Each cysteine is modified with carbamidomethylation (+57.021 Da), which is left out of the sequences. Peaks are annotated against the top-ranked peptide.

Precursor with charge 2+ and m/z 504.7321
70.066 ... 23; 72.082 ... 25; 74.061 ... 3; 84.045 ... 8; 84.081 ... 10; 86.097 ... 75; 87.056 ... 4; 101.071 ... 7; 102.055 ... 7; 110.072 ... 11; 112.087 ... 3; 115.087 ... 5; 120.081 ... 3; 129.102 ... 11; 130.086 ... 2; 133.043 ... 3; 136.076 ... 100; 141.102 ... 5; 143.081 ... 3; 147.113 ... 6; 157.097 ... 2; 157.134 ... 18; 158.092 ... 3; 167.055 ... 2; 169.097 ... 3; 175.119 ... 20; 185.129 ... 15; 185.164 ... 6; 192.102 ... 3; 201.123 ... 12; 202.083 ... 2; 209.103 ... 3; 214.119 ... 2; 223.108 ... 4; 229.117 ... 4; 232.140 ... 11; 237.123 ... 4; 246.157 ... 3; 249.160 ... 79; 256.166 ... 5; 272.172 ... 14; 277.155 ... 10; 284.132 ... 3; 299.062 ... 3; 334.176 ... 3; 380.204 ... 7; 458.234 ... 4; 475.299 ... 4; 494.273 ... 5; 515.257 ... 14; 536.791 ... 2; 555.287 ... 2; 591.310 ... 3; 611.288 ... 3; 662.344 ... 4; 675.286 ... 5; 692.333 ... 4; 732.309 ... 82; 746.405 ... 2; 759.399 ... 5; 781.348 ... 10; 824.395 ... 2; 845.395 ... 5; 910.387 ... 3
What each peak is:
y1 +R	175.119
y2 +G	232.140
y4 +PE	458.234
y5 +G	515.257
y6 +C	675.286
y7 +G	732.309
y8 +I	845.395
b2 +YI	277.155
b3 +G	334.176
y1-NH3	158.092
a2	249.160
Imm-P	70.066
Imm-E-H2O	84.045
Imm-L/I	86.097
Imm-E	102.055
Imm-R-NH3	112.087
Imm-C(cam)	133.043
Imm-Y	136.076
Top hit: YIGCGPEGR (confidence 0.99)
Mods: only the fixed ones | Calculated monoisotopic mass: 1007.4495 Da | Error: +0.2 ppm | Matched intensity: 63% | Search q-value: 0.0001 | Species: Myxococcus xanthus | Residues whose order the peaks leave open: P6-E7

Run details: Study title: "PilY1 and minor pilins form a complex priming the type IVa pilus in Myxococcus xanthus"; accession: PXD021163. The sample is from Myxococcus xanthus DK 1622. The sample: strain: DK1622 derivative. Digestion was done with trypsin. Acquisition was done on Q Exactive.